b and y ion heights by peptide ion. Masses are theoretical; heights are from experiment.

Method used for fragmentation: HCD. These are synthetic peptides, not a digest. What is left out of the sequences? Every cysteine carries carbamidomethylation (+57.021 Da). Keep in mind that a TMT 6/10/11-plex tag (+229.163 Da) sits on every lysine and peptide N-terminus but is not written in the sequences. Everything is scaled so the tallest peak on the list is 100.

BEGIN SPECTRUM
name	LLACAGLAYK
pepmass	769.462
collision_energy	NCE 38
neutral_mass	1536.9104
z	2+
343.254 100 b1
376.276 52 y1
456.338 69 b2
527.375 45 b3
539.339 49 y2
610.376 47 y3
687.406 35 b4
723.460 12 y4
758.443 22 b5
780.482 37 y5
815.465 33 b6
851.519 25 y6
928.549 28 b7
999.586 27 b8
1011.549 26 y7
1082.587 30 y8
1162.649 7 b9
1195.671 24 y9
END SPECTRUM

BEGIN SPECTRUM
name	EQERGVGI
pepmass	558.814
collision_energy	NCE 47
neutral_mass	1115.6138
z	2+
132.102 41 y1
189.123 57 y2
359.213 94 b1
386.711 47 b4++
415.222 16 b5++
464.756 5 b6++
487.271 100 b2
493.267 10 b7++
501.314 43 y5
616.314 87 b3
630.357 7 y6
758.416 36 y7
END SPECTRUM

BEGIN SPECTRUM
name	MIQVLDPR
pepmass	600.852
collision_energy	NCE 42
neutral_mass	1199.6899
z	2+
175.119 34 y1
272.172 100 y2
361.211 21 b1
474.295 10 b2
602.353 18 b3
701.422 6 b4
814.506 2 b5
929.533 7 b6
END SPECTRUM

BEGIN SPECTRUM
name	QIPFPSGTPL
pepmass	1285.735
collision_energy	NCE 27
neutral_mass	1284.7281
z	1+
229.155 2 y2
358.229 24 b1
471.313 100 b2
568.366 4 b3
571.309 28 y6
715.434 69 b4
718.377 3 y7
812.487 1 b5
815.430 73 y8
899.519 10 b6
928.514 16 y9
956.540 8 b7
1057.588 57 b8
1154.641 1 b9
END SPECTRUM

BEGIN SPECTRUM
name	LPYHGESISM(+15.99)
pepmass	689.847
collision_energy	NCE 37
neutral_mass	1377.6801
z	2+
166.053 17 y1
253.085 30 y2
343.254 35 b1
366.169 1 y3
399.229 40 b5++
440.307 10 b2
463.750 50 b6++
507.266 43 b7++
563.808 2 b8++
603.370 100 b3
607.324 3 b9++
740.429 20 b4
797.451 6 b5
926.493 11 b6
1013.525 8 b7
1036.440 1 y9
1126.609 2 b8
END SPECTRUM

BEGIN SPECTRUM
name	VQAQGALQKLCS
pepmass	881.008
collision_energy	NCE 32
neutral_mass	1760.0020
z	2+
329.239 97 b1
457.297 71 b2
528.334 33 b3
656.393 49 b4
691.930 100 b9++
713.414 14 b5
736.422 33 y4
748.472 80 b10++
784.451 24 b6
828.487 65 b11++
864.481 31 y5
897.536 27 b7
977.565 17 y6
1025.594 14 b8
1048.602 7 y7
1105.624 38 y8
1233.682 14 y9
1304.719 28 y10
1432.778 20 y11
END SPECTRUM

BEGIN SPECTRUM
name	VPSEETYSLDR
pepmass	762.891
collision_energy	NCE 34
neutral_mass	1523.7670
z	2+
175.119 55 y1
290.146 3 y2
329.239 100 b1
403.230 2 y3
426.291 2 b2
490.262 4 y4
513.323 1 b3
598.775 3 y10++
642.366 5 b4
653.325 4 y5
754.373 18 y6
771.409 8 b5
872.456 7 b6
883.416 6 y7
1012.458 2 y8
1035.520 2 b7
1099.490 4 y9
1122.552 2 b8
1196.543 51 y10
1350.663 5 b10
END SPECTRUM

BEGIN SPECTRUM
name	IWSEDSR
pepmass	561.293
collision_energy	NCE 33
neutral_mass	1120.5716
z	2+
175.119 8 y1
262.151 100 y2
343.254 14 b1
377.178 3 y3
529.334 5 b2
593.253 2 y5
616.366 3 b3
745.408 6 b4
779.332 8 y6
860.435 56 b5
947.467 3 b6
END SPECTRUM

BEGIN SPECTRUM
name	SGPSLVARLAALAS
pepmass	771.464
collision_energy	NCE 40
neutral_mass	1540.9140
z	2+
106.050 5 y1
177.087 17 y2
290.171 3 y3
317.202 95 b1
361.208 1 y4
374.224 56 b2
471.276 3 b3
499.303 50 b8++
555.845 12 b9++
558.308 32 b4
591.364 36 b10++
626.882 64 b11++
671.393 100 b5
683.424 51 b12++
701.430 6 y7
718.943 29 b13++
770.461 55 b6
772.468 12 y8
841.498 20 b7
871.536 11 y9
984.620 6 y10
997.599 1 b8
1071.652 4 y11
1168.705 18 y12
1181.720 4 b10
1225.726 27 y13
1252.757 6 b11
END SPECTRUM

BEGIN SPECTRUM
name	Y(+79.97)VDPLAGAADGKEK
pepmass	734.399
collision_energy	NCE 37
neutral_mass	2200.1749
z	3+
376.276 13 y1
431.792 2 y3++
460.302 98 y4++
473.200 19 b1
505.318 8 y2
517.816 9 y5++
553.335 7 y6++
572.268 9 b2
588.853 6 y7++
617.364 14 y8++
652.882 15 y9++
687.295 100 b3
709.424 4 y10++
757.951 82 y11++
784.348 5 b4
815.464 6 y12++
848.939 3 b12++
864.998 5 y13++
897.432 7 b5
913.461 3 b13++
919.598 8 y4
968.469 6 b6
1025.491 2 b7
1034.625 4 y5
1096.528 2 b8
1105.662 4 y6
1167.565 1 b9
1176.699 1 y7
1233.720 5 y8
1282.592 11 b10
1304.757 4 y9
1514.894 1 y11
END SPECTRUM

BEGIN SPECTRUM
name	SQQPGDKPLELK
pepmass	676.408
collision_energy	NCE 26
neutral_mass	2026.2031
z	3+
317.202 3 b1
376.276 3 y1
445.261 3 b2
489.360 6 y2
573.319 12 b3
593.402 100 y6++
600.343 25 b7++
618.402 2 y3
648.869 2 b8++
650.916 2 y7++
705.411 5 b9++
727.953 20 y9++
769.933 10 b10++
791.982 2 y10++
826.475 5 b11++
828.539 13 y5
842.421 47 b6
856.011 3 y11++
END SPECTRUM

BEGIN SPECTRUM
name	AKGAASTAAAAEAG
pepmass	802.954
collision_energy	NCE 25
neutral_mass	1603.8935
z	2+
276.119 2 y3
347.156 2 y4
418.193 2 y5
523.324 4 b7++
558.843 10 b8++
594.361 26 b9++
629.880 52 b10++
665.398 53 b11++
729.919 100 b12++
765.438 58 b13++
857.561 1 b5
1116.678 2 b8
1187.715 2 b9
1258.752 2 b10
1329.789 2 b11
END SPECTRUM

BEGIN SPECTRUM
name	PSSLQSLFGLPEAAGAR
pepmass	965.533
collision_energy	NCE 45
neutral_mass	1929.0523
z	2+
175.119 100 y1
246.156 12 y2
303.178 12 y3
374.215 17 y4
414.255 41 b2
445.252 67 y5
501.287 67 b3
614.371 43 b4
671.347 38 y7
742.430 60 b5
829.462 58 b6
841.453 14 y9
942.546 29 b7
988.521 13 y10
1089.614 10 b8
1101.605 8 y11
1146.636 17 b9
1188.637 10 y12
END SPECTRUM